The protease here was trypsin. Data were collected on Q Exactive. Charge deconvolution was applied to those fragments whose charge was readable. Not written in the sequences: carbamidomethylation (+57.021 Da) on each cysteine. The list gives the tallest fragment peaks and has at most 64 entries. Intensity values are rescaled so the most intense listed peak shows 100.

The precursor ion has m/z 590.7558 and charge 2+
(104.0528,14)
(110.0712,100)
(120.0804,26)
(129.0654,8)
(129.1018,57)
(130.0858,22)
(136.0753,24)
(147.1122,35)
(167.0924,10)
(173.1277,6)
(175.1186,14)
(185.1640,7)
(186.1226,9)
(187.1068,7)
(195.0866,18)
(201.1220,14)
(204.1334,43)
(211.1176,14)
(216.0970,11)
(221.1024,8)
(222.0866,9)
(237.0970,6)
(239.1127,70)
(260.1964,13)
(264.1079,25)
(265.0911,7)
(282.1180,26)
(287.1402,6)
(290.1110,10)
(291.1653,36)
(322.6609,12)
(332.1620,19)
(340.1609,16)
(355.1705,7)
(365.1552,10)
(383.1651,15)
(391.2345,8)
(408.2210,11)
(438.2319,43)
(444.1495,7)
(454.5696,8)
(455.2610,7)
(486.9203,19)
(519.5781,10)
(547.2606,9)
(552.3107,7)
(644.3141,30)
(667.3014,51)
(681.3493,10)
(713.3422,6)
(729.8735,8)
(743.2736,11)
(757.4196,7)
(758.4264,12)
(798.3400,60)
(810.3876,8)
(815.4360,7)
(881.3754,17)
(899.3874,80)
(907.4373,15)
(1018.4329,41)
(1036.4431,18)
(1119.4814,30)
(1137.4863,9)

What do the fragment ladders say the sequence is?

A neutral mass of 1179.497 Da follows from the precursor at m/z 590.7558 with charge 2+.

For the y series, read from the C-terminus and start from water plus a proton (19.018):
y1 147.1122: +128.0944 = K
y2 204.1334: +57.0212 = G
y3 291.1653: +87.0319 = S
y4 438.2319: +147.0666 = F
y ion 667.3014: +229.0695 = a gap that fits D + N (order open)
y ion 798.3400: +131.0386 = M
y ion 899.3874: +101.0474 = T
y ion 1036.4431: +137.0557 = H
Last y ion to MH+: 144.06 = a gap that fits G + S (order open)

In the b series, reading runs from the N-terminus and begins at a proton (1.007):
b ion 282.1180: +281.1107 = an unassigned stretch
b ion 383.1651: +101.0471 = T
b ion 743.2736: +360.1085 = an unassigned stretch

Result: (144.06 Da)HTM(229.0695 Da)FSGK, incomplete where a mass is shown.

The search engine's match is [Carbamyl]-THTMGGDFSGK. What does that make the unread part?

Gap 144.06 -> [Carbamyl]-T (144.053)
Gap 229.0695 -> GGD (229.070)
Calculated mass 1179.498 Da; observed 1179.497 Da.

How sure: probable
Peaks accounted for: 110.0712 is imm(H) | 899.3874 is y9 | 239.1127 is HT internal | 798.3400 is y8 | 129.1018 is y1-H2O | 667.3014 is y7 | 204.1334 is y2 | 438.2319 is y4 | 1018.4329 is y10-H2O | 291.1653 is y3 | 147.1122 is y1 | 282.1180 is b2 | 120.0804 is imm(F) | 264.1079 is b2-H2O | 130.0858 is y1-NH3 | 1036.4431 is y10 | 881.3754 is y9-H2O | 383.1651 is b3 | 211.1176 is HT-CO internal | 104.0528 is imm(M) | 743.2736 is b7 | 365.1552 is b3-H2O | 186.1226 is y2-H2O | 221.1024 is HT-H2O internal | 187.1068 is y2-NH3 | 355.1705 is a3